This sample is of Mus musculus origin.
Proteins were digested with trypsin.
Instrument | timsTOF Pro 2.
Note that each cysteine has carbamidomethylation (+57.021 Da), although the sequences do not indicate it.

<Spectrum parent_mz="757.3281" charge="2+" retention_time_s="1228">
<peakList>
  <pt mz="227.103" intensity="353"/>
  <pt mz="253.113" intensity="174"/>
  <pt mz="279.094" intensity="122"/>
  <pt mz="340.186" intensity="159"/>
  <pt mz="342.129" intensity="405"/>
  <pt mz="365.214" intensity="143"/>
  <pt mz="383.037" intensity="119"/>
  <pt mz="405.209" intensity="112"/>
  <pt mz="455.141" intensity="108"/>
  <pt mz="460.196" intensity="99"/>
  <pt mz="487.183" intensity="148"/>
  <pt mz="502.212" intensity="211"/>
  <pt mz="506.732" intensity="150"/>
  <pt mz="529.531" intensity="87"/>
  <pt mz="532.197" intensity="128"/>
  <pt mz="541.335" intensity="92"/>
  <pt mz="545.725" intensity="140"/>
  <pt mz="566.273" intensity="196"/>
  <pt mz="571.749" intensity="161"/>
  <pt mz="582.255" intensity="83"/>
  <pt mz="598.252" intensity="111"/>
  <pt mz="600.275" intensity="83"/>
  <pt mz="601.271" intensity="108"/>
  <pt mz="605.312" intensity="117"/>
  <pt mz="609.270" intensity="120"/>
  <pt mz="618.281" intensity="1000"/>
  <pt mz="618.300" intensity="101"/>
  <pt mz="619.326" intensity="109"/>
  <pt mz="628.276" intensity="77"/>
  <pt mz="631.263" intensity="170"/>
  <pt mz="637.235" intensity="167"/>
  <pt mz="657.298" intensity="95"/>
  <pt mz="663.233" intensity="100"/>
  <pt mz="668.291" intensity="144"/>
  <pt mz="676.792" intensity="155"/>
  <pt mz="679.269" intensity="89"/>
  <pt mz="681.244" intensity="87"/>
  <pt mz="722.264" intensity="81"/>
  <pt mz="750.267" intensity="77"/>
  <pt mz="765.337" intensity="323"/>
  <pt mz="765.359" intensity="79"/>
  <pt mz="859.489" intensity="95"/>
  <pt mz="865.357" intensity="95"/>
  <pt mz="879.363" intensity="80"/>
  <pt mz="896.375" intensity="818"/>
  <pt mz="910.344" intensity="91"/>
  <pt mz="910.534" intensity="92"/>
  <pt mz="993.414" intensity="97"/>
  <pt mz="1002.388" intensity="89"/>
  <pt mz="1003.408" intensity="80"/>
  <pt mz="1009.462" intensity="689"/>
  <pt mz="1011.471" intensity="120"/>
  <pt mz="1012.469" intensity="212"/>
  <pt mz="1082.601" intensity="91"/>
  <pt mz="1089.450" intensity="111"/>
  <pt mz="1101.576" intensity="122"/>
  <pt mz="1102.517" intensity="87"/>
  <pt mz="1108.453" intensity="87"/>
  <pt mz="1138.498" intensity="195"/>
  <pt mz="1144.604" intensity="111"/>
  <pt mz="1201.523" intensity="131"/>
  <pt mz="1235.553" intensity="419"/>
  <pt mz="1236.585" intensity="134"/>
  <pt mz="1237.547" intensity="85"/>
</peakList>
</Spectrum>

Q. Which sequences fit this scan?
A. YDPELMCYAHSK, high, 99%

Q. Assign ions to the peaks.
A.
mz,ion
618.281,b5
896.375,y7
1009.462,y8
1235.553,y10
342.129,int(DPE)
765.337,y6
1138.498,y9
631.263,int(PELMC)
340.186,int(PEL)
487.183,b4-H2O
532.197,int(CYAH)
279.094,b2
609.270,y10-H2O^2
605.312,y5
455.141,int(MCY)
600.275,b5-H2O
879.363,y7-NH3

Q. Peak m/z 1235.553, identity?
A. The identity of the m/z 1235.553 peak is y10: the last 10 residues (PELMCYAHSK), charge 1+.

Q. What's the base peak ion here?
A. That peak, m/z 618.281, is b5: the first 5 residues (YDPEL), charge 1+.

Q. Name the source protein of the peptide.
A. Di-N-acetylchitobiase (Ctbs, Q8R242), residues 71 to 82.